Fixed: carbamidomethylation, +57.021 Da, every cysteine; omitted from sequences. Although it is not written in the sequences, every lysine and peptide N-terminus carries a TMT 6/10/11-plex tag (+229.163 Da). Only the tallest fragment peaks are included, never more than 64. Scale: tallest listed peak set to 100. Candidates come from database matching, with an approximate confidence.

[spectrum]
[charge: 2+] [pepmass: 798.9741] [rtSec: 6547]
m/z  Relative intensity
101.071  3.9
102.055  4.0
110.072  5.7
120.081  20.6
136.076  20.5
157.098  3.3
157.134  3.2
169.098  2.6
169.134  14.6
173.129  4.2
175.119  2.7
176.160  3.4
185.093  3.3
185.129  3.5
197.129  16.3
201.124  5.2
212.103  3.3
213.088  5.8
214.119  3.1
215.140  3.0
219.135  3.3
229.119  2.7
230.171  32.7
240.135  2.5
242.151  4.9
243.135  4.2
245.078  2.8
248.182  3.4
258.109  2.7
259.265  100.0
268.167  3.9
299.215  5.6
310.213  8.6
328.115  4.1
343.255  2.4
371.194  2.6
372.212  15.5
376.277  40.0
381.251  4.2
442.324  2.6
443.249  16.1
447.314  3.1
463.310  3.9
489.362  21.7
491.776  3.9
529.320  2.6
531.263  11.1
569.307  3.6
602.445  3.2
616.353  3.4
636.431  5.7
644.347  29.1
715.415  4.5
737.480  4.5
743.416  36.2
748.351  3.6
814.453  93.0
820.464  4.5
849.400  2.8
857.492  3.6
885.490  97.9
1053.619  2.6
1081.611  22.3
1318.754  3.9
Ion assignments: y2 at 219.14, b3 at 531.26, b4 at 644.35, b5 at 743.42, b6 at 814.45, b7 at 885.49, b9 at 1081.61, y2-H2O at 201.12, a4 at 616.35, a7 at 857.49, a9 at 1053.62, int(AAP) at 240.14, int(VAA) at 242.15, int(APV) at 268.17, int(PVL) at 310.21, int(APVL) at 381.25, E immonium at 102.06, intact tag at 230.17
Possible peptides:
#1 DGEIVAAPVLALSL - 99%
Modified residues: only the fixed ones
Elemental formula: C70[13C]4H126N15[15N]O22
Monoisotopic mass: 1595.9337 Da
Error: -0.0 ppm
Intensity explained: 48%
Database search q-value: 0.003
Protein's organism: Bacillus subtilis
Measured neutral mass: 1595.934 Da
Residues whose order the peaks leave open: D1-E3, P8-V9, L10-L12, S13-L14

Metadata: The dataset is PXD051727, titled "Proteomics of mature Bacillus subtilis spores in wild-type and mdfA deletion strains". The biological source of the sample is Bacillus subtilis PY79. The sample: strain: PY79; material: mature spores; extract: high pH reversed-phase peptide fraction; fraction: 3. Proteolysis was carried out with trypsin. Spectrometer: Orbitrap Fusion.